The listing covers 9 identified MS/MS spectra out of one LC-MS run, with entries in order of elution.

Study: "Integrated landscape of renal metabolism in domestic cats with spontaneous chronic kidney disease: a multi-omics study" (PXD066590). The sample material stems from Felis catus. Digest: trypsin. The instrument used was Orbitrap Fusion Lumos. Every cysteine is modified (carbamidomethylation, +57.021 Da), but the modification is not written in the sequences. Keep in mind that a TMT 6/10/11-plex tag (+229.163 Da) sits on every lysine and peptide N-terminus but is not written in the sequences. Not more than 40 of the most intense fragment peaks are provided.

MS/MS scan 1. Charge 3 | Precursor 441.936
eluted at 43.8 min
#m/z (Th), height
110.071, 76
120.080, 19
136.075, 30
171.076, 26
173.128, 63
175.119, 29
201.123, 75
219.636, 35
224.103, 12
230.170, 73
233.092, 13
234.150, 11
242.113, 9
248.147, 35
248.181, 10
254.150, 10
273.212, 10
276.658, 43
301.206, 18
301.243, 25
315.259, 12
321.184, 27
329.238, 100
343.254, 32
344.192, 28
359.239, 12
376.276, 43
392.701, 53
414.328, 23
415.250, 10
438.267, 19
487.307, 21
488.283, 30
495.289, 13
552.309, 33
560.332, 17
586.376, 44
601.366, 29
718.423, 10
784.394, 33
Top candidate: VISGHLEALR, 99%
Elemental formula: C56[13C]4H103N16[15N]O16
Bonds covered: 6 of 9
Protein match: Malonyl-CoA:ACP transacylase (MAT) domain-containing protein (MCAT, A0ABI7ZQP1)
Location: 237-246
Species: Felis catus
Assigned peaks: 110.07 [H immonium]; 175.12 [y1]; 230.17 [whole tag]; 301.24 [a1]; 329.24 [b1]; 359.24 [y3]; 414.33 [a2]; 488.28 [y4]; 586.38 [b4]; 601.37 [y5]

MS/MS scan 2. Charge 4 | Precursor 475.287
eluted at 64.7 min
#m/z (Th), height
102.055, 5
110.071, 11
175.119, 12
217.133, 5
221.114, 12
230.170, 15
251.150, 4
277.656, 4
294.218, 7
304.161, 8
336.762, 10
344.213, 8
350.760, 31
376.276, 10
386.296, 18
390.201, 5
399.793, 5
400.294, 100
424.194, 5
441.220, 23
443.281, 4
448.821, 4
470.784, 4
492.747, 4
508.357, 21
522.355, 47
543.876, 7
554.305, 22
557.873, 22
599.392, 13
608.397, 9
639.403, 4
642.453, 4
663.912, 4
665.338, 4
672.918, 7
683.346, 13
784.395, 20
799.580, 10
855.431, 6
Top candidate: KLVPFATELHER, 99%
Elemental formula: C82[13C]8H146N20[15N]2O22
Bonds covered: 11 of 11
Protein match: Apolipoprotein A-IV (APOA4, M3W955)
Location: 79-90
Species: Felis catus
Assigned peaks: 102.06 [E immonium]; 110.07 [H immonium]; 175.12 [y1]; 221.11 [y3++]; 230.17 [whole tag]; 251.15 [int. LH]; 277.66 [y4++]; 294.22 [b1++]; 304.16 [y2]; 350.76 [b2++]; 400.29 [b3++]; 424.19 [y3-NH3]; 441.22 [y3]; 448.82 [b4++]; 470.78 [parent-H2O++++]; 492.75 [y8-H2O++]; 522.36 [b5++]; 554.31 [y4]; 557.87 [b6++]; 599.39 [b7-H2O++]; 608.40 [b7++]; 663.91 [b8-H2O++]; 665.34 [y5-H2O]; 672.92 [b8++]; 683.35 [y5]; 784.40 [y6]; 799.58 [b3]; 855.43 [y7]

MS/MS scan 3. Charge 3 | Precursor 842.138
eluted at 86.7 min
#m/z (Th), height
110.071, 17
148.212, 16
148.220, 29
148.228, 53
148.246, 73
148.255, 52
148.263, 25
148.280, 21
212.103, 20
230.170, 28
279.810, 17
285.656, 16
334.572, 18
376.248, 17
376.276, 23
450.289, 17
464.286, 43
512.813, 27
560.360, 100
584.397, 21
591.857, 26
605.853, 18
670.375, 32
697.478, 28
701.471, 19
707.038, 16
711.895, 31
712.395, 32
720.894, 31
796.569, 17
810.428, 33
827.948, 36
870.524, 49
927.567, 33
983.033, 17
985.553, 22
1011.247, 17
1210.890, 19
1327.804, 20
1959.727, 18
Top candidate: KNPEPWETVDPNVPSK, 99%
Elemental formula: C106[13C]12H185N24[15N]3O33
Bonds covered: 10 of 15
Protein match: NMES1 (C15orf48, A0ABI8A3M2)
Location: 46-61
Species: Felis catus
Assigned peaks: 212.10 [int. NP]; 230.17 [whole tag]; 376.28 [y1]; 464.29 [b4++]; 512.81 [b5++]; 560.36 [y3]; 605.85 [b6++]; 670.38 [b7++]; 701.47 [b2]; 711.90 [b8-H2O++]; 712.40 [b8-H2O++ isotope]; 720.89 [b8++]; 827.95 [b10++]; 870.52 [y6]; 927.57 [b4]; 983.03 [b13++]; 985.55 [y7]

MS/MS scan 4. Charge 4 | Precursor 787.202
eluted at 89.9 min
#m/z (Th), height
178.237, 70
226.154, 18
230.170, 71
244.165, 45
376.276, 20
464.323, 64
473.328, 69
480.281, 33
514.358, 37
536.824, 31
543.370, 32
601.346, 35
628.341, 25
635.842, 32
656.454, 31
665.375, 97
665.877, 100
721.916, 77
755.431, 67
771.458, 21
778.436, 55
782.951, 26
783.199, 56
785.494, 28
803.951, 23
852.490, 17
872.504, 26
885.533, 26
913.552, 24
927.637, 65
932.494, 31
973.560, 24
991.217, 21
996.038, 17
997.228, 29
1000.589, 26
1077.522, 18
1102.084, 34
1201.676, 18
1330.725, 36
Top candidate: KNEELEQLYQEQEVPKPK, 99%
Elemental formula: C130[13C]16H237N29[15N]4O42
Bonds covered: 8 of 17
Protein match: pyridoxal 5'-phosphate synthase (PNPO, A0ABI8AJ43)
Location: 186-203
Species: Felis catus
Assigned peaks: 230.17 [whole tag]; 376.28 [y1]; 464.32 [y4++]; 473.33 [y2]; 480.28 [b4++]; 536.82 [b5++]; 601.35 [b6++]; 665.38 [b7++]; 665.88 [b7++ isotope]; 721.92 [b8++]; 782.95 [parent-NH3++++]; 783.20 [parent-NH3++++ isotope]; 852.49 [y10++]; 927.64 [y4]; 1201.68 [b6]

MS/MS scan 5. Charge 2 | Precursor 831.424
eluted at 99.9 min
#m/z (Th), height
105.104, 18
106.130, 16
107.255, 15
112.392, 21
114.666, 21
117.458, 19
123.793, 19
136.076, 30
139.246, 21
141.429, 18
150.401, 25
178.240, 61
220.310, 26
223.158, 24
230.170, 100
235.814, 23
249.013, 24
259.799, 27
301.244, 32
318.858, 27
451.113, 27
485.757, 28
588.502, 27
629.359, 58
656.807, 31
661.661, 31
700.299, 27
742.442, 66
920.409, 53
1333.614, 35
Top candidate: VNWIPCNYPNR, 90%
Elemental formula: C72[13C]4H113N20[15N]O19S
Bonds covered: 3 of 10
Protein match: Pantetheinase (VNN1, A0ABI7XA64)
Location: 105-115
Species: Felis catus
Assigned peaks: 136.08 [Y immonium]; 230.17 [whole tag]; 301.24 [a1]; 629.36 [b3]; 742.44 [b4]; 920.41 [y7]; 1333.61 [y10]

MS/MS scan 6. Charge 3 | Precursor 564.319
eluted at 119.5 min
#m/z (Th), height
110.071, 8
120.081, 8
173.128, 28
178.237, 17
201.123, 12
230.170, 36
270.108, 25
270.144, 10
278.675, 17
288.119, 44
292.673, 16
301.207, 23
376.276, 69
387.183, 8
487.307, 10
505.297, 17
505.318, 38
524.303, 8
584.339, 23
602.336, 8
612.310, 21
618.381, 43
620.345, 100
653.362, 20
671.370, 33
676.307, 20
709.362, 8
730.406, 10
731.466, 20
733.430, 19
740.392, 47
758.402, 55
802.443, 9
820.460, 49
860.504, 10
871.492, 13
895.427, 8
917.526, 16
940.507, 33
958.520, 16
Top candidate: APWSSLSIDEK, 99%
Elemental formula: C71[13C]8H125N15[15N]2O23
Bonds covered: 9 of 10
Protein match: Cytochrome c oxidase subunit 4 (COX4I1, A0ABI7WGZ5)
Location: 77-87
Species: Felis catus
Assigned peaks: 173.13 [int. SL-CO]; 201.12 [int. SL]; 230.17 [whole tag]; 301.21 [b1]; 376.28 [y1]; 487.31 [y2-H2O]; 505.32 [y2]; 584.34 [b3]; 602.34 [y3-H2O]; 620.35 [y3]; 653.36 [b4-H2O]; 671.37 [b4]; 730.41 [a5]; 733.43 [y4]; 740.39 [b5-H2O]; 758.40 [b5]; 802.44 [y5-H2O]; 820.46 [y5]; 871.49 [b6]; 940.51 [b7-H2O]; 958.52 [b7]

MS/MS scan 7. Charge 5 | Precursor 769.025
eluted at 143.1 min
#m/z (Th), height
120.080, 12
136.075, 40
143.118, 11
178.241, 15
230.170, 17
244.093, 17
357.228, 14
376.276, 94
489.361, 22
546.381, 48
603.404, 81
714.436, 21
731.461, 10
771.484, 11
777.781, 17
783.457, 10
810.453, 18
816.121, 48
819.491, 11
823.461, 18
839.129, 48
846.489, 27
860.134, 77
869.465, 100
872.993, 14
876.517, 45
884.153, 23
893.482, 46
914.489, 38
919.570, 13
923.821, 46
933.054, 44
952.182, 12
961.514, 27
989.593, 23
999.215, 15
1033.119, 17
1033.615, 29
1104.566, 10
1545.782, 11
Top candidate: LVVTEVATRPLTQNLLSHEDCYILDQGGLK, 99%
Elemental formula: C164[13C]8H284N42[15N]2O52S
Bonds covered: 17 of 29
Protein match: Villin-1 (VIL1, A0ABI7YPH3)
Location: 265-294
Species: Felis catus
Assigned peaks: 136.08 [Y immonium]; 230.17 [whole tag]; 244.09 [int. DQ]; 376.28 [y1]; 489.36 [y2]; 546.38 [y3]; 603.40 [y4]; 714.44 [y5-NH3]; 731.46 [y5]; 771.48 [b5]; 777.78 [b19+++]; 816.12 [b20+++]; 819.49 [b13++]; 846.49 [y6]; 869.47 [b21+++]; 876.52 [b14++]; 923.82 [b22+++]; 933.05 [b15++]; 961.51 [b23+++]; 989.59 [b16++]; 999.22 [b24+++]; 1033.12 [b17++]; 1033.62 [b17++ isotope]

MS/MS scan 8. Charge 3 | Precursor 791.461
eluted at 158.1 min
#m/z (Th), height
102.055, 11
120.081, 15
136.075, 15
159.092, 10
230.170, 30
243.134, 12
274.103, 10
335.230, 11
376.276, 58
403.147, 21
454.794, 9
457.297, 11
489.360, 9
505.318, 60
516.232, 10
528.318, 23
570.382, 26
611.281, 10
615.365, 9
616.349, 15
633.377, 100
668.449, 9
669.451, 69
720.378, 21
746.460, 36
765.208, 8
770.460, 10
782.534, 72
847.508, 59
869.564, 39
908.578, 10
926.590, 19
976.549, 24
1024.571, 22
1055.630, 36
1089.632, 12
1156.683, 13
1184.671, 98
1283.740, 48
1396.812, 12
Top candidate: VQLVLSGEEVLETLQEK, 99%
Elemental formula: C100[13C]8H184N22[15N]2O34
Bonds covered: 15 of 16
Protein match: Glutamate--cysteine ligase (GCLC, A0ABI7ZAQ6)
Location: 65-81
Species: Felis catus
Assigned peaks: 102.06 [E immonium]; 230.17 [whole tag]; 243.13 [int. LE]; 274.10 [int. SGE]; 376.28 [y1]; 403.15 [int. SGEE]; 457.30 [b2]; 505.32 [y2]; 570.38 [b3]; 615.37 [y3-H2O]; 616.35 [y3-NH3]; 633.38 [y3]; 669.45 [b4]; 746.46 [y4]; 782.53 [b5]; 847.51 [y5]; 869.56 [b6]; 908.58 [b7-H2O]; 926.59 [b7]; 976.55 [y6]; 1055.63 [b8]; 1089.63 [y7]; 1156.68 [a9]; 1184.67 [b9]; 1283.74 [b10]

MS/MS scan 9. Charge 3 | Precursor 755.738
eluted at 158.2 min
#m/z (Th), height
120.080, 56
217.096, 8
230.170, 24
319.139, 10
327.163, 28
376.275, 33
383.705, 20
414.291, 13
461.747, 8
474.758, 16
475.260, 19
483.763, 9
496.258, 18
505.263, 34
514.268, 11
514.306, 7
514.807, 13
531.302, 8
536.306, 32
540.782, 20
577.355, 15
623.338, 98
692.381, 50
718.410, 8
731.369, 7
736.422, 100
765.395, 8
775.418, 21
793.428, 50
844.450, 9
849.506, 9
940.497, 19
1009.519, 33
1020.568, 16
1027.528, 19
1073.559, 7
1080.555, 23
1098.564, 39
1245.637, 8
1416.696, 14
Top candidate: ALYDTFSAFGNILSCK, 99%
Elemental formula: C98[13C]8H163N21[15N]2O29S
Bonds covered: 13 of 15
Assigned peaks: 120.08 [F immonium]; 230.17 [whole tag]; 319.14 [int. FGN]; 376.28 [y1]; 414.29 [b2]; 536.31 [y2]; 577.36 [b3]; 623.34 [y3]; 692.38 [b4]; 718.41 [y4-H2O]; 736.42 [y4]; 775.42 [b5-H2O]; 793.43 [b5]; 849.51 [y5]; 940.50 [b6]; 1009.52 [b7-H2O]; 1020.57 [y7]; 1027.53 [b7]; 1080.56 [b8-H2O]; 1098.56 [b8]; 1245.64 [b9]; 1416.70 [b11]